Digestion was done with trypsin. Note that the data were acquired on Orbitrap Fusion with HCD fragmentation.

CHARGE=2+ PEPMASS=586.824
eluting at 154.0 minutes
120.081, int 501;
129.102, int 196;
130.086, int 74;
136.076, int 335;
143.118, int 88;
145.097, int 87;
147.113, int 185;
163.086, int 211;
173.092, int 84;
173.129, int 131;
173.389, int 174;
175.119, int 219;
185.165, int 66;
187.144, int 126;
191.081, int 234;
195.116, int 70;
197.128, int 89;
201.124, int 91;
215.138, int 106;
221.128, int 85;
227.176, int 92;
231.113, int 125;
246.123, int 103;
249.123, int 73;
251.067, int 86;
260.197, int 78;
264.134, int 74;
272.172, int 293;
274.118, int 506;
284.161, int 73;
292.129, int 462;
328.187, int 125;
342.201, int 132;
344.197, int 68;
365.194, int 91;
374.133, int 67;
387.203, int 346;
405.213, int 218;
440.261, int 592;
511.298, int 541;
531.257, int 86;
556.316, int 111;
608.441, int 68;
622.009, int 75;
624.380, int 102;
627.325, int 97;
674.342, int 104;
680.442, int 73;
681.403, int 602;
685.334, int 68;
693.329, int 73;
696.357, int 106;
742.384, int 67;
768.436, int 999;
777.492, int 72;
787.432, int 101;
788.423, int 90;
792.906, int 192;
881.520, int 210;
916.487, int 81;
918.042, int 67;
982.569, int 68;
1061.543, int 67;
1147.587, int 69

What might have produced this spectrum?
[Carbamyl]-FTLSGIAPAPR 85%

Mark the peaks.
- imm F, 120.081
- a1, 163.086
- internal LS-CO, 173.129
- y1, 175.119
- internal TL-CO, 187.144
- b1, 191.081
- internal TL-H2O, 197.128
- internal LS, 201.124
- internal TL, 215.138
- a2, 264.134
- y2, 272.172
- b2-H2O, 274.118
- b2, 292.129
- b3-H2O, 387.203
- b3, 405.213
- y4, 440.261
- y5, 511.298
- b5-H2O, 531.257
- y6, 624.380
- y7, 681.403
- y8, 768.436
- y9, 881.520
- y10, 982.569

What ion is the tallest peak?
The signal at m/z 768.436 corresponds to y8, namely the last 8 residues (SGIAPAPR), charge 1+.

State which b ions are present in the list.
b1, b2 and b3.

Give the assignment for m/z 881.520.
That's y9 at m/z 881.520, in other words the last 9 residues (LSGIAPAPR), charge 1+.